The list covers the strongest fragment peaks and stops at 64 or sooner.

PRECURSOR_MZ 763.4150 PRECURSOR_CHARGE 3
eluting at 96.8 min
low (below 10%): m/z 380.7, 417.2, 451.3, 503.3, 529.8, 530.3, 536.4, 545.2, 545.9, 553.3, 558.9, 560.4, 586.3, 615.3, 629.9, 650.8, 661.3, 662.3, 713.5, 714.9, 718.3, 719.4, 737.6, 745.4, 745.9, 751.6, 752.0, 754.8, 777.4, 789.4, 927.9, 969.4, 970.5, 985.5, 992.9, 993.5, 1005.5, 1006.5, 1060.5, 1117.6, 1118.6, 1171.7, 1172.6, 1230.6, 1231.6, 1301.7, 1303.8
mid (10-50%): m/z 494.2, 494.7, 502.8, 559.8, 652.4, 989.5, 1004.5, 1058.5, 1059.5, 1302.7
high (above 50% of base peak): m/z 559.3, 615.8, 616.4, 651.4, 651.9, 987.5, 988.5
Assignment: (+304.21)-DGALVDEILAPTADSVLER (0.90)
Molecular formula: C93[13C]7H167N23[15N]2O35 | Bond coverage: 8 of 18 | Species: Streptomyces formicae | Precursor neutral mass: 2287.223 Da | Stretches of unproven order: D1-L4, V5-E7, P11-T12, D14-V16, L17-R19
Peak assignments:
417.2  y3 +LER
718.3  y6 +DSV
789.4  y7 +A
987.5  y9 +PT
494.7  y9++
1058.5  y10 +A
529.8  y10++
1171.7  y11 +L
661.3  b4
1004.5  b7 +VDE
502.8  b7++
1117.6  b8 +I
559.3  b8++
1230.6  b9 +L
615.8  b9++
1301.7  b10 +A
651.4  b10++
970.5  y9-NH3
662.3  b4 13C
1005.5  b7 13C
1059.5  y10 13C
1231.6  b9 13C

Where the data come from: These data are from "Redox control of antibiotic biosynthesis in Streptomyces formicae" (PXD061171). Sample from Streptomyces formicae. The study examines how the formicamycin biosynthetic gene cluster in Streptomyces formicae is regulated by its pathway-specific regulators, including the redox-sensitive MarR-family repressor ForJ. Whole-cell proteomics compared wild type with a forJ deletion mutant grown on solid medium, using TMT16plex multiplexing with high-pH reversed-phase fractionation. The sample: material: whole-cell biomass; medium: SFM agar; time: 5 days growth. The peptides result from digestion with trypsin. These are CID spectra acquired on Orbitrap Eclipse. MS2 resolution: low (0.5 m/z tolerance).